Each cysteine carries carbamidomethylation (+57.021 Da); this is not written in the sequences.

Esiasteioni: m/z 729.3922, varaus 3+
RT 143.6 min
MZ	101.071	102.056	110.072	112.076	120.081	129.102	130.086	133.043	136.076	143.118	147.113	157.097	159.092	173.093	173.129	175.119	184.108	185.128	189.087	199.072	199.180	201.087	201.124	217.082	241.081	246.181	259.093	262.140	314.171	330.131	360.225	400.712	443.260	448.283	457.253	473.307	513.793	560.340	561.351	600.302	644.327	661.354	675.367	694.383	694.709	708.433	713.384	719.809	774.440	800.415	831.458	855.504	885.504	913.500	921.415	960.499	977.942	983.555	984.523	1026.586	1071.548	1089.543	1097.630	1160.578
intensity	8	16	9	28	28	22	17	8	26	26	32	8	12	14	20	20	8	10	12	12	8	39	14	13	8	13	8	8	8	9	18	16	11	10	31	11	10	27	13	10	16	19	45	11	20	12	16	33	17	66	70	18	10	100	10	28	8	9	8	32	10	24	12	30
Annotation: y1 +K (147.11) | y2 +V (246.18) | y3 +N (360.23) | y4 +L (473.31) | y5 +S (560.34) | y6 +D (675.37) | y7 +V (774.44) | y8 +G (831.46) | y9 +E (960.50) | y10 +E (1089.54) | y11 +A (1160.58) | b7 (800.42) | b7++ (400.71) | b8 +L (913.50) | b8++ (457.25) | b9 +I (1026.59) | b9++ (513.79) | b10 +A (1097.63) | y1-H2O (129.10) | y1-NH3 (130.09) | a1 (102.06) | a8 (885.50) | int GV (157.10) | int AE-CO (173.09) | int SL-CO (173.13) | int IA (185.13) | int AE (201.09) | int SL (201.12) | int EE-H2O (241.08) | int EE (259.09) | int IAE (314.17) | int AEE (330.13)
Peptide call: (+42.01)-SIKADDKLIAEEGVDSLNVK
Est. probability: 0.70
Alternative assignments: SIKADDK(+42.01)LIAEEGVDSLNVK 0.25
Same sequence; the site is what is uncertain.
Source protein: Mitochondrial proton/calcium exchanger protein (LETM1, O95202)
Position in protein: 354-373
Species: Homo sapiens
Observed mass: 2185.155 Da

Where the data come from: Organism(s): Homo sapiens. Sample conditions: material: colorectal tissue, microdissected cells (FFPE); clinical group: cancer. Digest: trypsin. Dissociation method: HCD.